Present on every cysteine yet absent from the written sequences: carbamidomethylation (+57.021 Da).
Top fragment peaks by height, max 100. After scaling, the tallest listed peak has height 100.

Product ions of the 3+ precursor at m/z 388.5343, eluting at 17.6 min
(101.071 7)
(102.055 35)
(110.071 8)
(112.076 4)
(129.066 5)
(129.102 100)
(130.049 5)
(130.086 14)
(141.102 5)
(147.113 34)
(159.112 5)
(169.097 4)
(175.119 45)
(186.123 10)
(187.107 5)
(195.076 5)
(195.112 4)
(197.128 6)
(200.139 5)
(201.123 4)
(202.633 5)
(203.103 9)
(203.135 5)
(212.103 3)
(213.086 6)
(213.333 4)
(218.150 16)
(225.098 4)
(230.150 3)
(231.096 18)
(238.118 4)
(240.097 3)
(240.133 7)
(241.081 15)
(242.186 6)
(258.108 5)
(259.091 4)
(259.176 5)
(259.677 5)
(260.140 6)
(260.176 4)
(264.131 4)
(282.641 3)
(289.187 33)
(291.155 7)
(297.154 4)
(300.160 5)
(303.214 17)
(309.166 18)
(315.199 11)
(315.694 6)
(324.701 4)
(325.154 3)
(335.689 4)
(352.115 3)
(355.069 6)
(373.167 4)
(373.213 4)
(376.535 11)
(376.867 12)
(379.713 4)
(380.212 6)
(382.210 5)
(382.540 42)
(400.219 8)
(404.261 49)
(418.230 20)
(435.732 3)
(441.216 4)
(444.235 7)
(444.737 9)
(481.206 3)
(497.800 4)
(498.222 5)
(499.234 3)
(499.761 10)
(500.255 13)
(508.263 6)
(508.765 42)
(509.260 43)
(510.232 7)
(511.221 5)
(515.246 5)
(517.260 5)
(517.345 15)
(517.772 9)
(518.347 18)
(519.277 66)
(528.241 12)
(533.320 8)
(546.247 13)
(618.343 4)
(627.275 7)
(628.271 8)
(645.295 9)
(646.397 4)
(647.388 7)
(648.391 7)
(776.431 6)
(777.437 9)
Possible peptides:
1. GKEGSSVTEAAK 99%
Mods: none; Backbone bonds with an ion: 7 of 11; From protein: Band 4.1-like protein 3 (Epb41l3, Q9WV92); Protein's organism: Mus musculus; Neutral mass: 1162.581 Da; Residues the ladder does not order: G1-K2, E3-S6
Interpreted peaks: 147.113 = y1; 218.150 = y2; 289.187 = y3; 418.230 = y4; 519.277 = y5; 260.140 = y5++; 618.343 = y6; 186.123 = b2; 546.247 = b6; 129.102 = y1-H2O; 130.086 = y1-NH3; 200.139 = y2-H2O; 201.123 = y2-NH3; 400.219 = y4-H2O; 169.097 = b2-NH3; 297.154 = b3-H2O; 528.241 = b6-H2O; 102.055 = imm. E

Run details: The biological source of the sample is Mus musculus. Sample conditions: genotype: wild type; material: intestine; extract: integral membrane fraction (carbonate-extracted); time: adult. The digestion used trypsin.